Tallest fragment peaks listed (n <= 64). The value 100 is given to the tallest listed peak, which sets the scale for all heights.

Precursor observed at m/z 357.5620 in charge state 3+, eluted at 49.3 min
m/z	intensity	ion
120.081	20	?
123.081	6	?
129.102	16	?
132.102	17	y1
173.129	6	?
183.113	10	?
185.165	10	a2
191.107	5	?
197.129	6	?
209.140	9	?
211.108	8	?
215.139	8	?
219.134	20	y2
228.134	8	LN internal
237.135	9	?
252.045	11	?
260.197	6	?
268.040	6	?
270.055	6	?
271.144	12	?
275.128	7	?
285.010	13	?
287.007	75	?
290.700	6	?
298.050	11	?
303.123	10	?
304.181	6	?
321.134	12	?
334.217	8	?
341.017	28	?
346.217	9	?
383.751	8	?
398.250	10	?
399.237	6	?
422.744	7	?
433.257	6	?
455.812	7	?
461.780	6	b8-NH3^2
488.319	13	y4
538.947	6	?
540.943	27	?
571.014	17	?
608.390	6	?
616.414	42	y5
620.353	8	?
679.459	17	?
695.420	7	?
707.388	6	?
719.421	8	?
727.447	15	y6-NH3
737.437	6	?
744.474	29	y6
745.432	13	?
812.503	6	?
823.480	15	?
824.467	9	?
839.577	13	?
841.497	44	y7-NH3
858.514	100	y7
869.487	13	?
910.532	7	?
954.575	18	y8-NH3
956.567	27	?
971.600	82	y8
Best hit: VLNQKRLSL
P(correct): 99%
Modifications: none; Chemical formula: C47H87N15O13; Error: +3.2 ppm; Cleavages seen: 7 of 8; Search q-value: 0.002; From protein: Regulatory factor X-associated protein (RFXAP, O00287); Position in protein: 230-238; Order not shown by the fragments: R6-L7

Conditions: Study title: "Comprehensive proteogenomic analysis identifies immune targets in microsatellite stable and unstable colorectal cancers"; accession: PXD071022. Taxon: Homo sapiens. Sample details: material: primary tumor tissue (colon); clinical group: colorectal signet ring cell carcinoma; extract: HLA class I peptides (W6/32 immunoprecipitation). The workflow contained no protease digestion step. The measurements were made on Orbitrap Ascend.